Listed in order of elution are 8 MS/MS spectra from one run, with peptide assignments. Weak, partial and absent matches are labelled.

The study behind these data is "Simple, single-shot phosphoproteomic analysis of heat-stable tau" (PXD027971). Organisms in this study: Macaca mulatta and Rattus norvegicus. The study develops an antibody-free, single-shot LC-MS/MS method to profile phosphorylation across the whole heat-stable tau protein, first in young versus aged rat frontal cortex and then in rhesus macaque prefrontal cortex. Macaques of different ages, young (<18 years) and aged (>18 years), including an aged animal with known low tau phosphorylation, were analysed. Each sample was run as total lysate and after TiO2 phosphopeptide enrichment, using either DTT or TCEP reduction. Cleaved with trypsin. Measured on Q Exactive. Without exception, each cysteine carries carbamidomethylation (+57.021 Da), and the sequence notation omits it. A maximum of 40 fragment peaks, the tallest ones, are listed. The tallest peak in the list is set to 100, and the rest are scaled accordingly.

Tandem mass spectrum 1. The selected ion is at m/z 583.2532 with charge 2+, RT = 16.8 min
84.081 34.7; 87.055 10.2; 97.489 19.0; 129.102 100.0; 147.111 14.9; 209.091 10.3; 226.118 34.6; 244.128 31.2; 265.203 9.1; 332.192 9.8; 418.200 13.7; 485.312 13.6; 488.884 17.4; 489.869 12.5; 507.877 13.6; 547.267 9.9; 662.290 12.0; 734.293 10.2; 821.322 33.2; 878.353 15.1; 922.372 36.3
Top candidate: DKTSGDN[Deamidated]DGQK
P(correct): 85%
Next best: something unlisted [15%]
Mass error: +2.0 ppm
Marked peaks: 84.08 (imm K-17), 129.10 (y1-18), 147.11 (y1), 226.12 (b2-18), 244.13 (b2), 332.19 (y3), 734.29 (y7), 821.32 (y8), 922.37 (y9)

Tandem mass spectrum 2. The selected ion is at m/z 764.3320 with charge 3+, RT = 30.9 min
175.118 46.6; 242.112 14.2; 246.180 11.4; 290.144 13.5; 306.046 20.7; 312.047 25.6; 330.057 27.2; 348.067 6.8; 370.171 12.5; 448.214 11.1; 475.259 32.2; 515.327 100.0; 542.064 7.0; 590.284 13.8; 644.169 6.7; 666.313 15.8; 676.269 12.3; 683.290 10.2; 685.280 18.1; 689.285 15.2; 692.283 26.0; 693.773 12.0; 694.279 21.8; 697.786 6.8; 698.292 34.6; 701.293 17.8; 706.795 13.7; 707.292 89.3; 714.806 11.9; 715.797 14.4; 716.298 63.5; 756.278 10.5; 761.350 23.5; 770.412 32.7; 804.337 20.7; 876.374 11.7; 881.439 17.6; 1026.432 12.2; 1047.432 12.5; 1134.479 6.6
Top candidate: GPSGADTVSGQSNSGNNGNN[Deamidated]GKDR
P(correct): 90%
Mass error: -2.8 ppm
Marked peaks: 175.12 (y1), 242.11 (b3), 290.14 (y2), 370.17 (b5), 475.26 (y4), 590.28 (y5), 761.35 (y7)

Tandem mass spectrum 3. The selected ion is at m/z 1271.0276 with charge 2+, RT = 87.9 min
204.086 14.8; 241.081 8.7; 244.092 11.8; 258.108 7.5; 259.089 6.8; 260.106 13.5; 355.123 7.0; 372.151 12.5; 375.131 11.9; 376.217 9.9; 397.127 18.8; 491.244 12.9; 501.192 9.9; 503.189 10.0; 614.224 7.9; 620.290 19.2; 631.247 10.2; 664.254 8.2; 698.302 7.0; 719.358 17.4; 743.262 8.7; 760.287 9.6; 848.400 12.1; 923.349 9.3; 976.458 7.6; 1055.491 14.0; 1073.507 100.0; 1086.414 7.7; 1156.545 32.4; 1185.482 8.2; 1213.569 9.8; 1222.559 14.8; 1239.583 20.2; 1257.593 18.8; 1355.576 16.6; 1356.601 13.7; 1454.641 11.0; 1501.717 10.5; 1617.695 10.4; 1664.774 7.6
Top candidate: MQDQQEYYVTT[Phospho]PGAEVEDTQK at M+1
P(correct): 95%
Marked peaks: 244.09 (int(QD)), 258.11 (int(QE)), 260.11 (b2), 372.15 (int(QDQ)), 375.13 (b3), 376.22 (y3), 491.24 (y4), 501.19 (int(DQQE)), 503.19 (b4), 614.22 (b5-17), 620.29 (y5), 631.25 (b5), 719.36 (y6), 743.26 (b6-17), 760.29 (b6), 848.40 (y7), 923.35 (b7), 976.46 (y9), 1055.49 (y10-18), 1073.51 (y10), 1086.41 (b8), 1156.55 (y11-98), 1185.48 (b9), 1257.59 (y12-98), 1355.58 (y12), 1454.64 (y13), 1617.70 (y14)

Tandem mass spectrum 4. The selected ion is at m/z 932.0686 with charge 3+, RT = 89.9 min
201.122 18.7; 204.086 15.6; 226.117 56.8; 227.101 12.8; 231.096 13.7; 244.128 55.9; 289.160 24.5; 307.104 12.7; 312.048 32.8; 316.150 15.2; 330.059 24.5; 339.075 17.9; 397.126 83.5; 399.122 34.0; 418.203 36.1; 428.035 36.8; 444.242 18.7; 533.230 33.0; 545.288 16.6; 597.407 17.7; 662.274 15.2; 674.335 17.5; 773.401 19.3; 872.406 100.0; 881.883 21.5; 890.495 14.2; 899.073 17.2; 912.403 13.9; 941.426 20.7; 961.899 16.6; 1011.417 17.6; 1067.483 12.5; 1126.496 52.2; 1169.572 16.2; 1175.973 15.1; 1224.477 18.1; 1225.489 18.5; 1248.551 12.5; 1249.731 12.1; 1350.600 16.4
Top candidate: SIDKTEVCPWESHGQS[Phospho]PLEDENR at M+1
P(correct): 99%
Marked peaks: 201.12 (b2), 231.10 (int(TE)), 244.13 (int(DK)), 289.16 (y2), 316.15 (b3), 418.20 (y3), 444.24 (b4), 533.23 (y4), 545.29 (b5), 662.27 (y5), 674.34 (b6), 773.40 (b7), 872.41 (y7), 881.88 (y15-98^2), 899.07 (parent-98^3), 912.40 (b16-98^2), 941.43 (y8-98), 961.90 (y16-98^2), 1126.50 (y10-98), 1224.48 (y10), 1225.49 (y10 iso1), 1350.60 (y12-98)

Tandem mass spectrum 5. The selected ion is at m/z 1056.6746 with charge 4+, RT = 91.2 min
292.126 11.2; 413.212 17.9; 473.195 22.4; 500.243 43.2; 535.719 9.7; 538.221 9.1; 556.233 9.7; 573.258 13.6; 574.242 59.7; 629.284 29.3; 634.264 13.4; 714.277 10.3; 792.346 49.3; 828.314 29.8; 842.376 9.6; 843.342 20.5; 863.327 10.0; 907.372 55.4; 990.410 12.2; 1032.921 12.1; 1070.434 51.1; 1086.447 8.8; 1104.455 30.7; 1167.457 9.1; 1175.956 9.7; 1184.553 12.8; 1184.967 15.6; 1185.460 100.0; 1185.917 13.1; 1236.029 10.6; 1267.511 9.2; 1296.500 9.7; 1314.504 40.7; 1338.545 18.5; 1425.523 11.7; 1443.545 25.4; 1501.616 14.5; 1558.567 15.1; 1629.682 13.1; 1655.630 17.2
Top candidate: DN[Deamidated]GGKTPGDFNYAYQKPES[Phospho]TTESPDEEDYDYESHEK
P(correct): 90%
Mass error: +2.2 ppm
Marked peaks: 292.13 (int(YQ)), 413.21 (y3), 473.20 (b5), 500.24 (y4), 535.72 (y8^2), 556.23 (b6-18), 574.24 (b6), 629.28 (y5), 634.26 (b12^2), 792.35 (y6), 828.31 (y13^2), 843.34 (b9), 907.37 (y7), 990.41 (b10), 1070.43 (y8), 1086.45 (b11-18), 1104.46 (b11), 1167.46 (y9-18), 1185.46 (y9), 1236.03 (b23-98^2), 1267.51 (b12), 1296.50 (y10-18), 1314.50 (y10), 1338.55 (b13), 1425.52 (y11-18), 1443.55 (y11), 1501.62 (b14), 1558.57 (y12), 1629.68 (b15), 1655.63 (y13)

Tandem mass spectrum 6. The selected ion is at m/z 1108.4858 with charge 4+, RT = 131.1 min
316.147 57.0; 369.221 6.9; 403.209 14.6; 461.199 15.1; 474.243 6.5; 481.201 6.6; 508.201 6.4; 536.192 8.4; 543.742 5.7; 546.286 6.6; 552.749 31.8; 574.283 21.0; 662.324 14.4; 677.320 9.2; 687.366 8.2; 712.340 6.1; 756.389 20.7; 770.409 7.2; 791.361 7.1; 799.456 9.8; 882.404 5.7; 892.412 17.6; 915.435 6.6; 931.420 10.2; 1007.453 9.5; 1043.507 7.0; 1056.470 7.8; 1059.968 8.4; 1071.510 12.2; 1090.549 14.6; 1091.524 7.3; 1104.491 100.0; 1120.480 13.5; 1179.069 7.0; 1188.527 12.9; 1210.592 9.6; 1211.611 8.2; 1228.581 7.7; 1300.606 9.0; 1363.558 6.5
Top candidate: SPFEIIS[Phospho]PPAS[Phospho]PPEM[Oxidation]TGQRVPSAPGQES[Phospho]PVPDTESTAPMR
P(correct): 40%
Next best: SPFEIIS[Phospho]PPASPPEMTGQRVPS[Phospho]AP[Oxidation]GQES[Phospho]PVPDTESTAPMR [15%]; SPFEIIS[Phospho]PPAS[Phospho]PPEM[Oxidation]TGQRVPS[Phospho]APGQESPVPDTESTAPMR [10%]; SPFEIIS[Phospho]PPASPPEM[Oxidation]TGQRVPS[Phospho]APGQES[Phospho]PVPDTESTAPMR [5%]; something unlisted [30%]
Marked peaks (best match): 403.21 (y3), 461.20 (b4), 474.24 (y4), 543.74 (y10-18^2), 546.29 (a5), 552.75 (y10^2), 574.28 (b5), 662.32 (y6), 687.37 (b6), 756.39 (b7-98), 791.36 (y7), 892.41 (y8), 1104.49 (y10), 1188.53 (b11-98), 1300.61 (y12)

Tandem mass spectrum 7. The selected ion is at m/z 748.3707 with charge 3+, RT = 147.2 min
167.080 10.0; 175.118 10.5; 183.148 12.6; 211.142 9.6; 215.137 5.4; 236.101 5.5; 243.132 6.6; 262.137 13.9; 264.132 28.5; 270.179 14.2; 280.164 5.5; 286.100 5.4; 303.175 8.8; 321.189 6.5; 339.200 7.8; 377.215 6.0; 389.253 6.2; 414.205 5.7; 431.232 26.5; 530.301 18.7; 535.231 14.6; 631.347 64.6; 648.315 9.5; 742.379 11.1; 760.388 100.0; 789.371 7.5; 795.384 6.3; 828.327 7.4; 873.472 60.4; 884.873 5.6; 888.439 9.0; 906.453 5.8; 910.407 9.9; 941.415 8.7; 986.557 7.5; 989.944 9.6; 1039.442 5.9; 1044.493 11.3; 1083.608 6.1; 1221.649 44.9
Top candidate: VGIFSSQSVSS[Phospho]PLLETVQQR at M+1
P(correct): 50%
Next best: VGIFSSQ[Deamidated]S[Phospho]VSSPLLETVQQR [30%]; VGIFSSQSVS[Phospho]SPLLETVQQR at M+1 [15%]
Marked peaks (best match): 175.12 (y1), 183.15 (int(PL-28)), 211.14 (int(PL)), 215.14 (int(LE-28)), 243.13 (int(LE)), 270.18 (b3), 303.18 (y2), 414.21 (y3-17), 431.23 (y3), 530.30 (y4), 631.35 (y5), 742.38 (y6-18), 760.39 (y6), 789.37 (b8-17), 873.47 (y7), 888.44 (b9-17), 986.56 (y8), 1083.61 (y9)

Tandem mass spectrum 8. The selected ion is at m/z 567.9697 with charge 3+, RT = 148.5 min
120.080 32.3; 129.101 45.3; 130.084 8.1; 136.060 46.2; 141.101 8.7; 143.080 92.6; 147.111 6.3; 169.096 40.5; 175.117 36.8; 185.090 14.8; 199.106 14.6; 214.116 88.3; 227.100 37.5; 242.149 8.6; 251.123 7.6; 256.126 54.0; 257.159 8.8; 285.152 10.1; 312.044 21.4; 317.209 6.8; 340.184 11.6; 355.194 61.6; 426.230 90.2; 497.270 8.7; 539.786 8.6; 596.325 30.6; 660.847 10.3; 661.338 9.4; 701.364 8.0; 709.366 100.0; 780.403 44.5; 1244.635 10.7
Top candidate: AAAAPELSALEEAFRR
P(correct): 90%
Mass error: +1.6 ppm | Peptide ends: one end was not made by the enzyme
Marked peaks: 120.08 (imm F), 141.10 (int(AP-28)), 143.08 (b2), 169.10 (int(AP)), 175.12 (y1), 199.11 (int(PE-28)), 214.12 (b3), 227.10 (int(PE)), 257.16 (a4), 285.15 (b4), 340.18 (int(PEL)), 596.33 (y10^2), 660.85 (y11^2), 661.34 (y5-17), 709.37 (y12^2), 780.40 (y14^2)